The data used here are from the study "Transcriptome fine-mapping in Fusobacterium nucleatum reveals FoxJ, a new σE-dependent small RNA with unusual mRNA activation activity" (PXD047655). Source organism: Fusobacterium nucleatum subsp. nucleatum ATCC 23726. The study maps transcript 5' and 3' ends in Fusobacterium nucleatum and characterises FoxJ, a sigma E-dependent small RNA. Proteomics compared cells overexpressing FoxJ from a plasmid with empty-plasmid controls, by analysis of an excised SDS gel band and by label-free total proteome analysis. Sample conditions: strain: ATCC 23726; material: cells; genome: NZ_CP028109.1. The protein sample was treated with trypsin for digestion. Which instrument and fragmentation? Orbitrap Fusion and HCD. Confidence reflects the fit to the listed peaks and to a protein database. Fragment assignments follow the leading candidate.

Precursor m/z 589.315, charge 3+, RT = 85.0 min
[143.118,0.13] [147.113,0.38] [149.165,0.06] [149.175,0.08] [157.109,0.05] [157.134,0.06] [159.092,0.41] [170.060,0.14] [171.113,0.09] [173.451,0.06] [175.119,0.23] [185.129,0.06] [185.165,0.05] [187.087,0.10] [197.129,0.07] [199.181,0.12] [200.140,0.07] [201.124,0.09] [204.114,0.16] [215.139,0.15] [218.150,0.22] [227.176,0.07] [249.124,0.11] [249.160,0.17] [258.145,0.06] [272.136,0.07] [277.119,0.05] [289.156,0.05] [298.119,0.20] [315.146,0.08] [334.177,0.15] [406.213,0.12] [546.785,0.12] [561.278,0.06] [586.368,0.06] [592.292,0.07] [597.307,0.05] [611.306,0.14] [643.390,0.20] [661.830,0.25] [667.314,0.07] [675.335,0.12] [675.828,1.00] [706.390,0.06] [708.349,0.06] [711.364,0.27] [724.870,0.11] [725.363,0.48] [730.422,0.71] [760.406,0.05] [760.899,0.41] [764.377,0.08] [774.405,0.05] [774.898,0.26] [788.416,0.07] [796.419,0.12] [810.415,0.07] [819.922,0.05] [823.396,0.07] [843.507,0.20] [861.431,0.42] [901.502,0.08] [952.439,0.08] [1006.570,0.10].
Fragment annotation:
ion	m/z
y1	147.113
y2	218.150
b2	272.136
b5	561.278
b6	708.349
b9++	546.785
b10++	611.306
b11++	675.828
b12++	725.363
b13++	774.898
b14++	810.415
y2-H2O	200.140
y2-NH3	201.124
y14-H2O++	796.419
b11-NH3++	667.314
Rank 1: RN(deam)AFAFLRDEEVVAK, probability 0.98
Modified residues: deamidation on N2
Formula: C79H124N22O24
Explained intensity: 33%
Bond coverage: 9 of 14
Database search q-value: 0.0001
Measured neutral mass: 1764.923 Da
Order not shown by the fragments: R1-N2, A3-A5, L7-D9